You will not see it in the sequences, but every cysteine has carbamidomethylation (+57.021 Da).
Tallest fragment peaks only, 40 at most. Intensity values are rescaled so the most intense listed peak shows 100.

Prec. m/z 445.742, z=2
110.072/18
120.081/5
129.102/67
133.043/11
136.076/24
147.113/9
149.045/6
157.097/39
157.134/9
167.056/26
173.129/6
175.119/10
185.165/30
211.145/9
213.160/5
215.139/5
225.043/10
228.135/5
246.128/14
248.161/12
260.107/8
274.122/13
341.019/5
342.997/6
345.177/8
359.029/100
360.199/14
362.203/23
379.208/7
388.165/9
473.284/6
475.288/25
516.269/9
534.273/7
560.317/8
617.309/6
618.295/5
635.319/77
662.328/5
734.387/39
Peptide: [+43.0058]-LVCLNTK
Est. probability: 0.90
Close rivals: none in contention
PTMs: carbamylation on the N-terminus; Formula: C37H67N11O12S; Monoisotopic mass: 889.4691 Da; Bond coverage: 6 of 6; Protein match: Prostaglandin G/H synthase 1 (Ptgs1, P22437); Residues: 569-575; Neutral mass: 889.469 Da
Ion assignments:
147.113: y1
248.161: y2
362.203: y3
475.288: y4
635.319: y5
734.387: y6
157.097: b1
345.177: y3-NH3
617.309: y5-H2O
618.295: y5-NH3
129.102: a1
228.135: internal-LN
246.128: internal-CL-CO
260.107: internal-VC
274.122: internal-CL
388.165: internal-CLN
133.043: C(cam) immonium

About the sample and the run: The sample derives from Mus musculus. A biotinylated, photoreactive chemoproteomics probe mimicking the osteogenic oxysterol 20(S)-hydroxycholesterol was used to map its protein interactors in membranes of living mouse fibroblasts. Probe pulldowns with competition by 20(S)-hydroxycholesterol and related sterols were quantified by TMT multiplexing or label-free analysis. Sample details: strain: NIH3T3; material: cell lysate; extract: biotinylated 20(S)-hydroxycholesterol probe pulldown. The digesting enzyme was trypsin. Fragmentation mode: HCD.